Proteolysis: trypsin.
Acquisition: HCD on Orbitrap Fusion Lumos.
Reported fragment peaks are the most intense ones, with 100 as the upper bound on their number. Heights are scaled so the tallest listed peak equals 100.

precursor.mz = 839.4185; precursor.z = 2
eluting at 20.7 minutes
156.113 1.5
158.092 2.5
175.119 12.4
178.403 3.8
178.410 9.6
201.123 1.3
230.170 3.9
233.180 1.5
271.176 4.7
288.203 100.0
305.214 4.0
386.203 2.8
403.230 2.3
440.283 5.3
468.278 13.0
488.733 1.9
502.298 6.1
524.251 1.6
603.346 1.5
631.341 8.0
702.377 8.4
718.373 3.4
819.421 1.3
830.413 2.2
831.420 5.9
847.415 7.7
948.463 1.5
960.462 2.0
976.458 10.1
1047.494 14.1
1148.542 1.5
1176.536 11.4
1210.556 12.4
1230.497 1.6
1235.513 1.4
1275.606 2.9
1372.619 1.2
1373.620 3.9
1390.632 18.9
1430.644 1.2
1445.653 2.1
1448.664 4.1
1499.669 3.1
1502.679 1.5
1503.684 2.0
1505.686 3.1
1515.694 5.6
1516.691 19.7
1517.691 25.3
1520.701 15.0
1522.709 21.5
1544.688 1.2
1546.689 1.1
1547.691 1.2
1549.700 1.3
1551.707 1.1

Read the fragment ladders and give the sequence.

Precursor m/z = 839.4185, charge = 2+, neutral mass = 1676.822 Da.

y ladder from the C-terminus, baseline water + proton = 19.018:
y1 175.119: +156.101 = R
y2 288.203: +113.084 = L/I
y3 403.230: +115.027 = D
y4 502.298: +99.068 = V
y6 702.377: +200.079 = possibly A + E (order not shown)
y7 831.420: +129.043 = E
y8 960.462: +129.042 = E
y10 1210.556: +250.094 = possibly S + Y (order not shown)
From the final y ion to the whole peptide (MH+): 467.27 = Y with the terminal +304.21

Beginning at a proton (1.007), read the b ions from the N-terminus:
b1 468.278: +467.271 = Y with the terminal +304.21
b2 631.341: +163.063 = Y
b3 718.373: +87.032 = S
b4 847.415: +129.042 = E
b5 976.458: +129.043 = E
b6 1047.494: +71.036 = A
b7 1176.536: +129.042 = E
b8 1275.606: +99.070 = V
b9 1390.632: +115.026 = D
Delta mass, final b ion to full peptide (MH+ minus water): 269.19 = possibly L/I + R (order not shown)

It matches [TMTpro]-YYSEEAEVDLR, which is 1676.822 Da by calculation. These steps cannot tell L from I.

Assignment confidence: firm
Assignments: y1-NH3 158.092 | y1 175.119 | y2-NH3 271.176 | y2 288.203 | cleaved tag 305.214 | y3-NH3 386.203 | y3 403.230 | a1 440.283 | b1 468.278 | y4 502.298 | y9++ 524.251 | a2 603.346 | b2 631.341 | y6 702.377 | b3 718.373 | a4 819.421 | precursor-H2O++ 830.413 | y7 831.420 | b4 847.415 | a5 948.463 | y8 960.462 | b5 976.458 | b6 1047.494 | a7 1148.542 | b7 1176.536 | y10 1210.556 | b8 1275.606 | b9-H2O 1372.619 | b9 1390.632